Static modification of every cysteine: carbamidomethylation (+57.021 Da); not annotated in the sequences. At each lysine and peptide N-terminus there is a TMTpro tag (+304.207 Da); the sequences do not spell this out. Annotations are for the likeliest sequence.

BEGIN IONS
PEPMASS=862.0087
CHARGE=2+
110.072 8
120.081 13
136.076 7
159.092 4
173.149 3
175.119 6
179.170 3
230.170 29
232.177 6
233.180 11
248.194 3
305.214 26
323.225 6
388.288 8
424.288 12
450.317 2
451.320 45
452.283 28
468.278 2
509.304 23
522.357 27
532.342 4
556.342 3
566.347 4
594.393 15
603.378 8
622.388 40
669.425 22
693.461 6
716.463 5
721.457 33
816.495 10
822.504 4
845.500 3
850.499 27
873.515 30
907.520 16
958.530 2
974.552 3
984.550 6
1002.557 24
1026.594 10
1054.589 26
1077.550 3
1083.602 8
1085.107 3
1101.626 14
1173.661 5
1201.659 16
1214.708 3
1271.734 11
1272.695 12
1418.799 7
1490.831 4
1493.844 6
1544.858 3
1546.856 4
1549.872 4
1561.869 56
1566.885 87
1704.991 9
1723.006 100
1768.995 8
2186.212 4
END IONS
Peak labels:
- 451.320: y1
- 522.357: y2
- 669.425: y3
- 816.495: y4
- 873.515: y5
- 1002.557: y6
- 1101.626: y7
- 1214.708: y8
- 1271.734: y9
- 452.283: b1
- 509.304: b2
- 622.388: b3
- 721.457: b4
- 850.499: b5
- 907.520: b6
- 1054.589: b7
- 1201.659: b8
- 1272.695: b9
- 984.550: y6-18
- 424.288: a1
- 594.393: a3
- 693.461: a4
- 822.504: a5
- 1026.594: a7
- 1173.661: a8
- 1723.006: p
- 120.081: Imm-F
- 305.214: tag ion
Matches:
  FGLVEGFFAK [99%]
PTMs: only the fixed ones | Formula: C72[13C]14H129N13[15N]4O19 | Backbone bonds with an ion: 9 of 9 | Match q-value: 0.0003 | Taxon: Python bivittatus | Precursor neutral mass: 1722.003 Da

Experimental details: The biological source of the sample is Python bivittatus. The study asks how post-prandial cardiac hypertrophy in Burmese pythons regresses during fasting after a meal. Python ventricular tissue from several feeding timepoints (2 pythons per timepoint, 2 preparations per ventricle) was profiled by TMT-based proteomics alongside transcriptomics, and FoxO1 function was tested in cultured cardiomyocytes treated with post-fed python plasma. Experimental condition: material: heart ventricle tissue; mixed: pooled feeding timepoints (TMT multiplex). Enzyme used for proteolysis: trypsin. The mass spectrometer used for acquisition was Q Exactive HF-X. Processing: isotope clusters collapsed and converted to charge 1; other peaks left as measured.